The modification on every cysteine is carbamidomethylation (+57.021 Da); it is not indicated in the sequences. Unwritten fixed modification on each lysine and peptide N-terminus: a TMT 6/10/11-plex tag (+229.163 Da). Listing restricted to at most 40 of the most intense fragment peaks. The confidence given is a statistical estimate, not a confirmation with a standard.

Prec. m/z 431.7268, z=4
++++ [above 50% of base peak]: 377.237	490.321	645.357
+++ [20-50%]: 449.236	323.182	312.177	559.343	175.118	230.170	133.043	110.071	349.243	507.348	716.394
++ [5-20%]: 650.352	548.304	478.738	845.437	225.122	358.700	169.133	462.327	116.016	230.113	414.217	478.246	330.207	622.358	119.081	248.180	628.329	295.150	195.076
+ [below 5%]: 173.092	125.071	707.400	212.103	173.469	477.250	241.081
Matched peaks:
H immonium: 110.071
C(cam) immonium: 133.043
y1: 175.118
internal TQ-H2O: 212.103
y3^2: 225.122
internal TQ: 230.113
intact tag: 230.170
y2-NH3: 295.150
y2: 312.177
y5^2: 323.182
a1: 349.243
y6^2: 358.700
b1: 377.237
y7-H2O^2: 414.217
y3: 449.236
a2: 462.327
y8-H2O^2: 478.246
y8-NH3^2: 478.738
b2: 490.321
y4: 548.304
a3: 622.358
y5-NH3: 628.329
y5: 645.357
b3: 650.352
y6: 716.394
y7: 845.437
Candidate: FLCTQEAPVHHR
Confidence: 99%
Modifications: only the fixed ones; Molecular formula: C73[13C]4H119N22[15N]O20S; Calculated mass: 1722.8827 Da; Precursor mass error: -2.7 ppm; Backbone bonds with an ion: 10 of 11; Protein: Uncharacterized protein (CTHT_0042410, G0SAI5); Location: 174-185

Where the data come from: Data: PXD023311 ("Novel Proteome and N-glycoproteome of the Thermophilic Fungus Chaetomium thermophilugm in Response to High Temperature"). Taxonomy: Thermochaetoides thermophila. Sample conditions: strain: CGMCC 3.17990; material: mycelium; medium: CCM medium; time: 3 days growth; temperature: 30, 50 and 55 °C mixed in one TMT set; fraction: 11. Digestion of the proteins employed trypsin. Which instrument and fragmentation? Q Exactive Plus and HCD.